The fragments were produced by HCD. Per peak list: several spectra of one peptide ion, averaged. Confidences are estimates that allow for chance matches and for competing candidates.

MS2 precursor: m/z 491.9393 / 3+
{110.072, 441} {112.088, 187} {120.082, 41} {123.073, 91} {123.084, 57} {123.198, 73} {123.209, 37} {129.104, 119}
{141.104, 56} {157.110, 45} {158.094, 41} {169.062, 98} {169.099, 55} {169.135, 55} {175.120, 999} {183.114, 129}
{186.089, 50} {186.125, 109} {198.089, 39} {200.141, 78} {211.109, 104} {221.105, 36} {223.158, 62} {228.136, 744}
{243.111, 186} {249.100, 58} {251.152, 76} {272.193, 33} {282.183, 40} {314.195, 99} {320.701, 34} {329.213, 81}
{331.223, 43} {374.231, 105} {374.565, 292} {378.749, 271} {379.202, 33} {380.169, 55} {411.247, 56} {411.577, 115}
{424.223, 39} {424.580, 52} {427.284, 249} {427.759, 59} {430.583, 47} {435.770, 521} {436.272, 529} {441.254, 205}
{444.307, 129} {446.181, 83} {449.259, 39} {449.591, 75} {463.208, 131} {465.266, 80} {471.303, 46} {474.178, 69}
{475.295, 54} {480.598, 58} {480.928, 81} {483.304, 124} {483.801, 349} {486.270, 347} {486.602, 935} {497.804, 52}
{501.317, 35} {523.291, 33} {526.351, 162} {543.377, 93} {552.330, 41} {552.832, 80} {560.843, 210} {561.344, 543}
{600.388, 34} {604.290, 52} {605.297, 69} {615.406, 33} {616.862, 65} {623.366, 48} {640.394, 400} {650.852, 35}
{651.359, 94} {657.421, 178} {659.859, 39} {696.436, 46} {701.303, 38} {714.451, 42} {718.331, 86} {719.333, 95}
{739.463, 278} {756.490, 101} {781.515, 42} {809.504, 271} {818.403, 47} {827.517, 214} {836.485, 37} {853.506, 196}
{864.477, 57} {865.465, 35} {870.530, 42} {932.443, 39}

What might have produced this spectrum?
  E[Glu->pyro-Glu]GGQHLNVNVLRR - almost certain, 99%

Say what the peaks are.
y1 at 175.120; y2 at 331.223; y3 at 444.307; y4 at 543.377; y4++ at 272.193; y5 at 657.421; y5++ at 329.213; y6 at 756.490; y6++ at 378.749; y7 at 870.530; y7++ at 435.770; y9++ at 560.843; b2 at 169.062; b6 at 604.290; b7 at 718.331; y1-H2O at 157.110; y1-NH3 at 158.094; y2-NH3 at 314.195; y3-NH3 at 427.284; y4-NH3 at 526.351; y5-NH3 at 640.394; y5-NH3++ at 320.701; y6-NH3 at 739.463; y7-NH3 at 853.506; y8-NH3++ at 483.801; y9-NH3++ at 552.330; b5-NH3 at 474.178; b7-NH3 at 701.303; a3 at 198.089; p-NH3+++ at 486.270; int. GQ at 186.089; int. LN-CO at 200.141; int. HL-CO at 223.158; int. LN at 228.136; int. GGQ at 243.111; int. HL at 251.152; int. GGQH at 380.169; int. LNVN at 441.254; int. NVLR at 483.304; immonium H at 110.072; immonium R-NH3 at 112.088; y7++ iso1 at 436.272